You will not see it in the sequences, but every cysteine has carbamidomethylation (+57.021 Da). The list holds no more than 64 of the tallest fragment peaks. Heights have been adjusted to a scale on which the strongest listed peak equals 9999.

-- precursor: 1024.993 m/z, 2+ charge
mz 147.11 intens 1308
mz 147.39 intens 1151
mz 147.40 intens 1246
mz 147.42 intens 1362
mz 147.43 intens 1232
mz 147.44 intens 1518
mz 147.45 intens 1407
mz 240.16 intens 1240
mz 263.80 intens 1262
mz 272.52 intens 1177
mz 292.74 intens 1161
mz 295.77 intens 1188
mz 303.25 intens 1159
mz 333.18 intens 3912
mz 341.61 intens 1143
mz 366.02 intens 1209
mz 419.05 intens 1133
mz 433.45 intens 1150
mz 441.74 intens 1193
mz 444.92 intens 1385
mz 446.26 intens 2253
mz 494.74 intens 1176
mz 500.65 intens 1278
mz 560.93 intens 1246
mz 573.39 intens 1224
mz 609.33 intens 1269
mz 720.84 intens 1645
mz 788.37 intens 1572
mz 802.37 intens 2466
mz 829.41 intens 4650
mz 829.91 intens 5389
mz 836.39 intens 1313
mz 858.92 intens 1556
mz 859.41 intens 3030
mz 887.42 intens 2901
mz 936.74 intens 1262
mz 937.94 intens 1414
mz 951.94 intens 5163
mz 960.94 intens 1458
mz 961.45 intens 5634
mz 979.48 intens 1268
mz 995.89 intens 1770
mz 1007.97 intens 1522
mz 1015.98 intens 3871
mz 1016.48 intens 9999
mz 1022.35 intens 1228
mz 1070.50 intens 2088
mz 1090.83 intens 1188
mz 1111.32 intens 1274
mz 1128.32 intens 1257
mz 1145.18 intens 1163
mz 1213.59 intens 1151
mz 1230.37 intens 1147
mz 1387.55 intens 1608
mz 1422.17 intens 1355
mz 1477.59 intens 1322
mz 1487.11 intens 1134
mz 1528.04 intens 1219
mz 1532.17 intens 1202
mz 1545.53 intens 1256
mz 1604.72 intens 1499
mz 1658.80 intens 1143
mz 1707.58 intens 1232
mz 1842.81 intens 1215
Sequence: LYDSSNRPHQNQYLGEK
Chance of being right: 0.99
Elemental formula: C88H133N27O30; Calculated mass: 2047.9712 Da; Backbone bonds with an ion: 8 of 16; Residues the ladder does not order: L1-D3, S4-R7, P8-H9, Q10-Q12
Matched peaks:
147.11 y1
333.18 y3
446.26 y4
609.33 y5
979.48 y8
1213.59 y10
829.41 y14 2+
836.39 b7
1070.50 b9
720.84 b12 2+
802.37 b13 2+
858.92 b14 2+
887.42 b15 2+
951.94 b16 2+
1015.98 parent-H2O 2+
1016.48 parent-NH3 2+
829.91 y14 2+ 13C
859.41 b14 2+ 13C

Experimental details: Acquired with HCD fragmentation. The sample consists of synthetic peptides.